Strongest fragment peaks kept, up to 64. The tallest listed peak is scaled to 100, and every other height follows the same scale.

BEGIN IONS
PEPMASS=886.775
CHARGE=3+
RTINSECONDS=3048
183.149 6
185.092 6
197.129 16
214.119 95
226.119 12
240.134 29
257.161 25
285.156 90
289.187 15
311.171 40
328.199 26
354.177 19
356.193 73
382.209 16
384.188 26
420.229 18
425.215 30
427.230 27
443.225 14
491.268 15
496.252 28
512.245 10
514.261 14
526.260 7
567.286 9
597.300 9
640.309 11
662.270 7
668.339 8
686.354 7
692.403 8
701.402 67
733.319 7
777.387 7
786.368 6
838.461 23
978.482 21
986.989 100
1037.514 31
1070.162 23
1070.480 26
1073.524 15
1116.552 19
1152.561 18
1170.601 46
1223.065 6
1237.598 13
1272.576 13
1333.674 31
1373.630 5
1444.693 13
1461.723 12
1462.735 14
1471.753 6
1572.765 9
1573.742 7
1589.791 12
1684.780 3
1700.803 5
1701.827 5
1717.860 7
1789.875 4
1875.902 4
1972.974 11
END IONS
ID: AAAAAASATPSAQQQYGFQHPLAMAAK
Confidence: confident, 99%
Could also be: nothing close
Molecular formula: C116H180N34O36S | Calculated mass: 2657.3020 Da | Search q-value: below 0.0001 | From protein: Splicing factor 1 (Sf1, D3YZC9) | Residues: 503-529 | Measured neutral mass: 2657.303 Da | Order taken from the database: P10-A12, G17-Q19, P21-L22, A25-K27
Fragment matches:
internal PS: 185.092
b3: 214.119
a4: 257.161
b4: 285.156
y3: 289.187
a5: 328.199
b5: 356.193
internal PSAQ: 384.188
y4: 420.229
b6: 427.230
y5: 491.268
b7-H2O: 496.252
internal PSAQQ: 512.245
b7: 514.261
b8-H2O: 567.286
internal PSAQQQ: 640.309
b9-H2O: 668.339
b9: 686.354
y7: 701.402
y8: 838.461
y18-NH3^2+: 978.482
y18^2+: 986.989
y19^2+: 1037.514
y21^2+: 1116.552
y11: 1170.601
y12: 1333.674
y13-NH3: 1444.693
y13: 1461.723
y13 M+1: 1462.735
y14-NH3: 1572.765
y14: 1589.791
y15: 1717.860
y18: 1972.974

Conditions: Source species: Mus musculus. Recorded for this sample: material: nuclear extract; extract: GFP-trap immunoprecipitate. The protein sample was treated with trypsin for digestion. The instrument was Q Exactive HF-X, and the fragmentation method was HCD.